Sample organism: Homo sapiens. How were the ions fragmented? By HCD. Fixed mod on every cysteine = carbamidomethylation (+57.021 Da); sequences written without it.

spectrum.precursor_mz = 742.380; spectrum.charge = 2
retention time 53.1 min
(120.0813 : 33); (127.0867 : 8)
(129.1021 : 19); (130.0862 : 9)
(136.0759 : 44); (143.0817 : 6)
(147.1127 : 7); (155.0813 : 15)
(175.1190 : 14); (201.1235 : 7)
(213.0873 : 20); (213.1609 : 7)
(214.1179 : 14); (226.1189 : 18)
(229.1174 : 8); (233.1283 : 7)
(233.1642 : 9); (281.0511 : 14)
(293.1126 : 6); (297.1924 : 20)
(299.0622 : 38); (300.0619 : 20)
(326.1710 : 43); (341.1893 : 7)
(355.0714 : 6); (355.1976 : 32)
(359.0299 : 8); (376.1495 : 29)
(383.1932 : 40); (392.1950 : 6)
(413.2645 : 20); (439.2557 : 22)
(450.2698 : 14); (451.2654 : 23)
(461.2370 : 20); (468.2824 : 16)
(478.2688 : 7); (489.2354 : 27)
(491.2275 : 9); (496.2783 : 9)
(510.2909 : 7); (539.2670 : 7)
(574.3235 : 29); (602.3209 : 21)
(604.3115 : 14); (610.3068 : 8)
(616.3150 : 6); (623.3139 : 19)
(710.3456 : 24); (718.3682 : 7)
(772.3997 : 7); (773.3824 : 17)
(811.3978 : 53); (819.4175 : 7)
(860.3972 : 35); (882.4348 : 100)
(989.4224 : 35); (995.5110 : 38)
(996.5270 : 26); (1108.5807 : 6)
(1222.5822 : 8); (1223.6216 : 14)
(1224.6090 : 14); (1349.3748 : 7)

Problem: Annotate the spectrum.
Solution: y1 (175.1190) | y3 (451.2654) | y5 (623.3139) | y6 (710.3456) | y7 (811.3978) | y8 (882.4348) | y9 (995.5110) | y10 (1108.5807) | y11 (1223.6216) | b3 (376.1495) | b4 (489.2354) | b5 (602.3209) | a2 (233.1283) | a4 (461.2370) | a5 (574.3235) | internal PDL (326.1710) | internal PDLL (439.2557) | internal PDLLA (510.2909) | imm(Y) (136.0759)

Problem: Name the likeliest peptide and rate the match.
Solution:
* YPDLLATSGDYLR: 90%

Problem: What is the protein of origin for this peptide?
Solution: DDB1- and CUL4-associated factor 7 (DCAF7, P61962), residues 84 to 96.

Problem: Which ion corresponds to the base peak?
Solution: m/z 882.4348, ion y8, the last 8 residues (ATSGDYLR), charge 1+.

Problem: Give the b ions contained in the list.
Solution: b3, b4 and b5.